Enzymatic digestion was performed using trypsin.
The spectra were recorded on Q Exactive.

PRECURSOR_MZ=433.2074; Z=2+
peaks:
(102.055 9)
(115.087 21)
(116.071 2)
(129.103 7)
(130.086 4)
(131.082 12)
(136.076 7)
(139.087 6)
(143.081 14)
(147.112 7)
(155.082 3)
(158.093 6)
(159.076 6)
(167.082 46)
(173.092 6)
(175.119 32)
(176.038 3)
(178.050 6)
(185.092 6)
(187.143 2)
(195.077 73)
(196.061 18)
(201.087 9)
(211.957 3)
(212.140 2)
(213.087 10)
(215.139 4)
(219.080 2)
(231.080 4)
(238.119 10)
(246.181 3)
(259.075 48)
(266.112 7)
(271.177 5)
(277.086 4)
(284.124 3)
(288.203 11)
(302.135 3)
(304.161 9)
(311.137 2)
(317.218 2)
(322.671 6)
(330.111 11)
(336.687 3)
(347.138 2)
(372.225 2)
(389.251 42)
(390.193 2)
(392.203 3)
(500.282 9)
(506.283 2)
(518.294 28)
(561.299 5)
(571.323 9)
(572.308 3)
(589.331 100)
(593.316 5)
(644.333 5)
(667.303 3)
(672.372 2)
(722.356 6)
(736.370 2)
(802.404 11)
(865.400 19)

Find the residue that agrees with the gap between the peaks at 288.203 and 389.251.
Gap 101.048: threonine (T), residue mass 101.048.

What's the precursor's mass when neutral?
Evaluating 2 × (m/z − 1.00728) gives 864.400 Da.

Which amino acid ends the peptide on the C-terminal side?
Arginine, written R.

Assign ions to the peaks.
175.119: y1
288.203: y2
389.251: y3
518.294: y4
589.331: y5
736.370: y6
277.086: b2
158.093: y1-17
271.177: y2-17
372.225: y3-17
500.282: y4-18
571.323: y5-18
572.308: y5-17
672.372: y6-64
213.087: b2-64
259.075: b2-18
284.124: b3-64
330.111: b3-18
102.055: a1
173.092: internal AE-28
187.143: internal TL-28
201.087: internal AE
215.139: internal TL
219.080: internal M[Oxidation]A
302.135: internal AET

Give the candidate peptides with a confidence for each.
EM[Oxidation]AETLR, 0.99

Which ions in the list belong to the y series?
y1, y2, y3, y4, y5 and y6.

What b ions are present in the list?
b2.

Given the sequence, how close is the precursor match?
Calculation gives m/z 433.2078, hence an error of -1.0 ppm.

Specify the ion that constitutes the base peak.
At m/z 589.331 the ion is y5, which denotes the last 5 residues (AETLR), charge 1+.